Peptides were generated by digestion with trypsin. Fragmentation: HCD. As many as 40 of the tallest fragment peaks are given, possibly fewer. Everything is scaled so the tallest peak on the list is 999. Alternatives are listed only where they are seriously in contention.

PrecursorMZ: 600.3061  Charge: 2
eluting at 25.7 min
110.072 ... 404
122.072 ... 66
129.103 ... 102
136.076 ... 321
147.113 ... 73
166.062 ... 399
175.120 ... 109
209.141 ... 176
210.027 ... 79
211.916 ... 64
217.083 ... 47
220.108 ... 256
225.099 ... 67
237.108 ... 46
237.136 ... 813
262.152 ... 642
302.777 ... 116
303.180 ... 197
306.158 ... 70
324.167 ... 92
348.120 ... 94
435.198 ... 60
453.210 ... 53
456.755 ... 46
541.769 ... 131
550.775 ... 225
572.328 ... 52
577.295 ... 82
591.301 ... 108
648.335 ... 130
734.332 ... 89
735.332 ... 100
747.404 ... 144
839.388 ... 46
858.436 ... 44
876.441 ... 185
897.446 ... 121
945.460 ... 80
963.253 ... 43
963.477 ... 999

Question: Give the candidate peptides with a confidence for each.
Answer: VHSEVASLDSR (0.99)

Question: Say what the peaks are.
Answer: 175.120 y1; 262.152 y2; 577.295 y5; 648.335 y6; 747.404 y7; 876.441 y8; 963.477 y9; 550.775 y10++; 237.136 b2; 324.167 b3; 453.210 b4; 858.436 y8-H2O; 945.460 y9-H2O; 541.769 y10-H2O++; 306.158 b3-H2O; 435.198 b4-H2O; 209.141 a2; 591.301 precursor-H2O++; 217.083 int SE; 225.099 int HS; 110.072 immonium H

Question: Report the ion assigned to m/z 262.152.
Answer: m/z: 262.152 | Ion: y2 | Description: the last 2 residues (SR), charge 1+

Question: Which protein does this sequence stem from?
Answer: Acyl-CoA thioesterase 9 (Acot9, F7ETS0, Rattus norvegicus), residues 379 to 389.

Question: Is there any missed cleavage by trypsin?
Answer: No missed cleavages.

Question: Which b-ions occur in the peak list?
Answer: b2, b3 and b4.